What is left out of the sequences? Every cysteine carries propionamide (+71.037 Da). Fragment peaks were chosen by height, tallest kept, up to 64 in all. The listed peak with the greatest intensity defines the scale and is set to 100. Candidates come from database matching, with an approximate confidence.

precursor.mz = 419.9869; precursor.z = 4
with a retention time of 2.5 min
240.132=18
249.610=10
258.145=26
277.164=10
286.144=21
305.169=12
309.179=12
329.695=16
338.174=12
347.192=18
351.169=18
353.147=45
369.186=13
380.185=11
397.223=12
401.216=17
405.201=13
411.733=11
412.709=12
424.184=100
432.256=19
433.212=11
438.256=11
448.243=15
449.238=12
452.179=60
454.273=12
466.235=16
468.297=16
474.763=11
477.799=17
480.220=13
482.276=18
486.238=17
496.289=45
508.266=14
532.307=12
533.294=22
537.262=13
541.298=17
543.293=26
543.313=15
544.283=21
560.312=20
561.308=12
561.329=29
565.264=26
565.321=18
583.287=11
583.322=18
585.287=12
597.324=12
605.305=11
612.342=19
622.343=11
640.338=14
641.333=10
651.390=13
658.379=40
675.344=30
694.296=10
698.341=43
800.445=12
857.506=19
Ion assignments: y3 +AEK at 347.192; y4 +T at 448.243; y5 +L at 561.329; y6 +P at 658.379; y6^2 at 329.695; y8 +AK at 857.506; b2 +(-18.01)-EK at 240.132; b3 +E at 369.186; b4 +P at 466.235; y2-H2O at 258.145; y5-H2O at 543.313; b3-H2O at 351.169
Top candidate: (-18.01)-EKEPEKPAKPLTAEK, 55%
Precursor neutral mass: 1675.918 Da

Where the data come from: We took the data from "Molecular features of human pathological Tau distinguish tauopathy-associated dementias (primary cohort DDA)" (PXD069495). The biological material was derived from Homo sapiens. Conditions of this sample: material: cerebral cortex; clinical group: chronic traumatic encephalopathy; extract: sarkosyl-insoluble fraction. Peptides were generated by digestion with trypsin. Instrument used: timsTOF Pro.